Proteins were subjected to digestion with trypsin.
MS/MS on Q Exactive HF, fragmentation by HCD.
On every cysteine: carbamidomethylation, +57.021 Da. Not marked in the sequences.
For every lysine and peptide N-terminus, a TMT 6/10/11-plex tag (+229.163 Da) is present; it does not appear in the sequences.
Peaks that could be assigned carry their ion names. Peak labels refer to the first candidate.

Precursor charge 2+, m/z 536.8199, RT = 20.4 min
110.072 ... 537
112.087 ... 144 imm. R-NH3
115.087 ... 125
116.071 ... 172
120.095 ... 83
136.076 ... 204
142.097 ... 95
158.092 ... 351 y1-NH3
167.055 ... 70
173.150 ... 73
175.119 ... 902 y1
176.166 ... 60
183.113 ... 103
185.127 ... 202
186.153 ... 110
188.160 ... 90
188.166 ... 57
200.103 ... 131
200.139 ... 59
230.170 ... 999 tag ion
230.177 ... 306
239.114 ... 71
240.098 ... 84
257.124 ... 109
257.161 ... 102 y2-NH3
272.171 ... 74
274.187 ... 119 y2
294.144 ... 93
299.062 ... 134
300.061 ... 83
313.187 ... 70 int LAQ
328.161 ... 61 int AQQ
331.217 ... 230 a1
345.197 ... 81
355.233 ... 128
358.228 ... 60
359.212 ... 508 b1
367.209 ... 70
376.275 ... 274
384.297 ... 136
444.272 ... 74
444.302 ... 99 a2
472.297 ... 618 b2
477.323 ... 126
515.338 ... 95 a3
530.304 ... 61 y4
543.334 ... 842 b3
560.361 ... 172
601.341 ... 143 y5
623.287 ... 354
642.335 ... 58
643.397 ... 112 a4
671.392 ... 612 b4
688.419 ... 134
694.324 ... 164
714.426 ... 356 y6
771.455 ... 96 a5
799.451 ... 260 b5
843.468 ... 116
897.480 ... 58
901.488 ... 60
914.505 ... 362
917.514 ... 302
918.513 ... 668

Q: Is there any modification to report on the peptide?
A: No, nothing to report.

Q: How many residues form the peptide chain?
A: It has 7 residues.

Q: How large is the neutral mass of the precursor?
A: 1071.625 Da, found by subtracting 1.00728 from the m/z and multiplying the difference by 2.

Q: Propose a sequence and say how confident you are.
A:
* ELAQQVR: almost certain

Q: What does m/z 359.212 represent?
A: mz=359.212; ion=b1; description=the first residue (E), charge 1+

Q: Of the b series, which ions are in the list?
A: b1, b2, b3, b4 and b5.

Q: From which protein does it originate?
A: Probable ATP-dependent RNA helicase DDX28 (DDX28, Q9NUL7), residues 214 to 220.